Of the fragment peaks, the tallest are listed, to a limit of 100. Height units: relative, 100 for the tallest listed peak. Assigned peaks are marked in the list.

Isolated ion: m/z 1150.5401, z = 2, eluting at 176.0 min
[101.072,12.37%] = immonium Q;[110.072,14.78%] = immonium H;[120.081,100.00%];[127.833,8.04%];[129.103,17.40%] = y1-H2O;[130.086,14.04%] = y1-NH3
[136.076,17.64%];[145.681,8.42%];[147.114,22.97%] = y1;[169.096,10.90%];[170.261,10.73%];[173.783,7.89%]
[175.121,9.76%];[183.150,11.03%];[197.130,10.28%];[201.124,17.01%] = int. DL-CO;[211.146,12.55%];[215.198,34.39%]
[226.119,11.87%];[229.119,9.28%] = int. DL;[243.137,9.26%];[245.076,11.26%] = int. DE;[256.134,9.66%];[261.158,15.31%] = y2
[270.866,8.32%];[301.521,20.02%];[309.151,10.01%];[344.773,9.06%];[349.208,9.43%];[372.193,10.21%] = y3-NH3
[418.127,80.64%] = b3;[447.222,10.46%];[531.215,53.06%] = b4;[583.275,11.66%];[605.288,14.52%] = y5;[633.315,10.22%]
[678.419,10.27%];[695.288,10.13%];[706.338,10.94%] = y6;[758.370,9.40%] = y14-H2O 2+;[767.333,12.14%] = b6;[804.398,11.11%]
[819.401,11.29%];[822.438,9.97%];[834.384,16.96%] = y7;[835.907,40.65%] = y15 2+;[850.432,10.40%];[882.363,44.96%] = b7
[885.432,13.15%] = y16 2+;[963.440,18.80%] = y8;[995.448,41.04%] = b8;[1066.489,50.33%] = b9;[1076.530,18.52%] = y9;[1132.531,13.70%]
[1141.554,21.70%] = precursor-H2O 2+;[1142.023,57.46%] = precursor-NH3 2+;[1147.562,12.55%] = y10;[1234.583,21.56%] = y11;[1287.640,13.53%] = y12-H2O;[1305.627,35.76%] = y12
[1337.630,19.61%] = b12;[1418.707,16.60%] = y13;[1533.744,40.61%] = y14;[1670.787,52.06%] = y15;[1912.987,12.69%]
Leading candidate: [+42.0106]-MDELVHDLASALEQTSEQNK
Assignment confidence: 0.99
PTMs: acetylation on the N-terminus; Mass error: +0.8 ppm; Backbone bonds with an ion: 15 of 19; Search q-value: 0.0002; Residues the ladder does not order: M1-E3, S16-Q18

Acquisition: The sample: organism: Gallus gallus; fraction: high-pH fraction 7. Proteolysis: trypsin. Mass spectrometer: Q Exactive. Fragmentation method: HCD.